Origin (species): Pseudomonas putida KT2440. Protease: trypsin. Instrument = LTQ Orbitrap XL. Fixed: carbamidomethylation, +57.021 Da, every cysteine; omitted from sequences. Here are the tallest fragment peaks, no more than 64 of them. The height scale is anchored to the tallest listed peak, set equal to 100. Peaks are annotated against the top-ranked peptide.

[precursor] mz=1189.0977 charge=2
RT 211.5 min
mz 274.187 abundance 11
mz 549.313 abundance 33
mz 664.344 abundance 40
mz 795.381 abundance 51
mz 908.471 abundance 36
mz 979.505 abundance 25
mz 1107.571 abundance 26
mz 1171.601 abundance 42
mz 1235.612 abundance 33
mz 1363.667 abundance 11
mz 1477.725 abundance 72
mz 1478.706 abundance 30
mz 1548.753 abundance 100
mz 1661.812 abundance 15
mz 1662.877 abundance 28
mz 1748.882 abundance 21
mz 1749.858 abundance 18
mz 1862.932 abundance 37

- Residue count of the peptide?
  21 residues in total.

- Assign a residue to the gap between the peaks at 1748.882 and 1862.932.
  For a gap of 114.050, the match is asparagine (N), with residue mass 114.043.

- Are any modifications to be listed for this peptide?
  No, none.

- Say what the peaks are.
  y2+ +RV = 274.19, y4+ +QF = 549.31, y5+ +D = 664.34, y6+ +M = 795.38, y7+ +L = 908.47, y8+ +A = 979.51, y9+ +Q = 1107.57, y10+ +Q = 1235.61, y11+ +Q = 1363.67, y12+ +N = 1477.73, y13+ +A = 1548.75, y14+ +L = 1661.81, y15+ +S = 1748.88, y16+ +N = 1862.93

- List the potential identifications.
  VSQSLNSLANQQQALMDQFRV (0.99)

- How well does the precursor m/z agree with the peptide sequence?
  -2.0 ppm, based on a calculated m/z of 1189.1001.